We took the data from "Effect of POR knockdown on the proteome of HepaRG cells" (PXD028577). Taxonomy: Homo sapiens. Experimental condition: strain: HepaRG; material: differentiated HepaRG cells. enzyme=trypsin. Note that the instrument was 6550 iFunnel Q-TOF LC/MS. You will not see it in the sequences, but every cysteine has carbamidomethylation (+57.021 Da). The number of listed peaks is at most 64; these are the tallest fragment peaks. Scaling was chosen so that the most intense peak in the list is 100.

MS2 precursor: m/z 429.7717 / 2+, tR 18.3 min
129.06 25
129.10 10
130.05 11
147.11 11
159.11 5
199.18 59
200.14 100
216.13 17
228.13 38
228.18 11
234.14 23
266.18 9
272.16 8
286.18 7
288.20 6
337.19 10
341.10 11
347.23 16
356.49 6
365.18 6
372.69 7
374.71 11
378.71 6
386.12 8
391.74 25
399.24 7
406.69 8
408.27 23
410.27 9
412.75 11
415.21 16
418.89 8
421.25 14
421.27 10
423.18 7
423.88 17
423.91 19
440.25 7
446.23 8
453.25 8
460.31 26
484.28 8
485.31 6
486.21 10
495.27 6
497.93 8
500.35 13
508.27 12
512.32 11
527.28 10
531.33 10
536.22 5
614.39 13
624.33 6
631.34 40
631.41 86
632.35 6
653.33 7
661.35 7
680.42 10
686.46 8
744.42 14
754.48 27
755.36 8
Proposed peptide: NIK[Carbamyl]IISK (strong)
Calculated mass: 857.5335 Da | Precursor mass error: -5.4 ppm | Explained intensity: 37% | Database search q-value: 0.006 | Precursor neutral mass: 857.529 Da | Order not fixed by the main ion series: N1-I2
Matched peaks: 129.10 [y1-H2O], 147.11 [y1], 200.14 [a2], 216.13 [y2-H2O], 228.13 [b2], 234.14 [y2], 347.23 [y3], 399.24 [b3], 460.31 [y4], 512.32 [b4], 614.39 [y5-NH3], 631.41 [y5]